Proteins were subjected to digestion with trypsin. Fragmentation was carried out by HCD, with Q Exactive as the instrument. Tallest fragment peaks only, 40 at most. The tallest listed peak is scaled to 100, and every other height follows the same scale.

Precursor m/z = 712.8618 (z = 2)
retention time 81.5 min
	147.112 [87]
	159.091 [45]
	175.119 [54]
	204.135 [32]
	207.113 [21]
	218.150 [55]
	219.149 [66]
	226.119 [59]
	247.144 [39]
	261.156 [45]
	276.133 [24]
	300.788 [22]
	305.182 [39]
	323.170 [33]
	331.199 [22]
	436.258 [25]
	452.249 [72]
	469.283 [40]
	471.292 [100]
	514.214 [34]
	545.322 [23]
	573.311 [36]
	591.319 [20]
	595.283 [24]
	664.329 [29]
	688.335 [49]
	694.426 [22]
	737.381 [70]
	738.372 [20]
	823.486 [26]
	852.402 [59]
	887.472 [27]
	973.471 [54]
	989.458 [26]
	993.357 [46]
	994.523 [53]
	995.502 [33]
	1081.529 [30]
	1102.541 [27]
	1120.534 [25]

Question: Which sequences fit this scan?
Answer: PPQLHN(+0.98)GLDFSAK - 99%

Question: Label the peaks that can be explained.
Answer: [(147.112, "y(1)"), (452.249, "y(4)"), (737.381, "y(7)"), (852.402, "y(8)"), (226.119, "int. PQ"), (218.150, "y(2)"), (973.471, "b(9)"), (688.335, "b(6)"), (305.182, "y(3)"), (573.311, "b(5)"), (323.170, "b(3)"), (664.329, "y(12)++"), (1102.541, "y(10)"), (989.458, "y(9)"), (436.258, "b(4)"), (1120.534, "b(10)"), (595.283, "b(11)-H2O++")]

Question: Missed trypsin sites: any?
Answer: Count: 0.